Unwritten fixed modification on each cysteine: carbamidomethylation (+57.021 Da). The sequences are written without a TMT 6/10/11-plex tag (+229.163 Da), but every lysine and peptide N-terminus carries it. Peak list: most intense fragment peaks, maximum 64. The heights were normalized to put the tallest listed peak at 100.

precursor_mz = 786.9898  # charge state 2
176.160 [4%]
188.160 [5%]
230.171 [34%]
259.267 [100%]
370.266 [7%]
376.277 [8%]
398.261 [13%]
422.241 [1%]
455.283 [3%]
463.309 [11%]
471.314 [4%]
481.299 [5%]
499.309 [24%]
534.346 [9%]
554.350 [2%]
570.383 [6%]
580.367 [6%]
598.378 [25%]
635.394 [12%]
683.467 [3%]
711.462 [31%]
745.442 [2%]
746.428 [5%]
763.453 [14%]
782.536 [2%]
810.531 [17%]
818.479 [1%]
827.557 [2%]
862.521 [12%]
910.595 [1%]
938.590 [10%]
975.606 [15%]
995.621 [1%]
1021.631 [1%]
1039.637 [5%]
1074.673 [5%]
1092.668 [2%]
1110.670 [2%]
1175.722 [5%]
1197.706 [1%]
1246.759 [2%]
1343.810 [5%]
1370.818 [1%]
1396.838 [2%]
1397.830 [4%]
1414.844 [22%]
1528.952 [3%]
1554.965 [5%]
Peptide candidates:
  PATVLVQTASK, almost certain
Modifications: only the fixed ones
Elemental formula: C65[13C]8H127N15[15N]2O20
Monoisotopic mass: 1571.9652 Da
Mass error: -0.1 ppm
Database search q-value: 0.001
Organism: Bacillus subtilis
Observed mass: 1571.965 Da
Residues whose order the peaks leave open: none
Explained peaks:
* 230.171 = cleaved tag
* 370.266 = a2
* 376.277 = y1
* 398.261 = b2
* 463.309 = y2
* 471.314 = a3
* 481.299 = b3-H2O
* 499.309 = b3
* 534.346 = y3
* 570.383 = a4
* 580.367 = b4-H2O
* 598.378 = b4
* 635.394 = y4
* 683.467 = a5
* 711.462 = b5
* 745.442 = y5-H2O
* 746.428 = y5-NH3
* 763.453 = y5
* 782.536 = a6
* 810.531 = b6
* 862.521 = y6
* 910.595 = a7
* 938.590 = b7
* 975.606 = y7
* 1021.631 = b8-H2O
* 1039.637 = b8
* 1074.673 = y8
* 1092.668 = b9-H2O
* 1110.670 = b9
* 1175.722 = y9
* 1197.706 = b10
* 1246.759 = y10

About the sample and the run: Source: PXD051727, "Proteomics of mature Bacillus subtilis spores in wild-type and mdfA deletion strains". Derived from Bacillus subtilis PY79. Sample conditions: strain: PY79; material: mature spores; extract: high pH reversed-phase peptide fraction; fraction: 7. The digesting enzyme was trypsin. What were the spectra measured on? Orbitrap Fusion.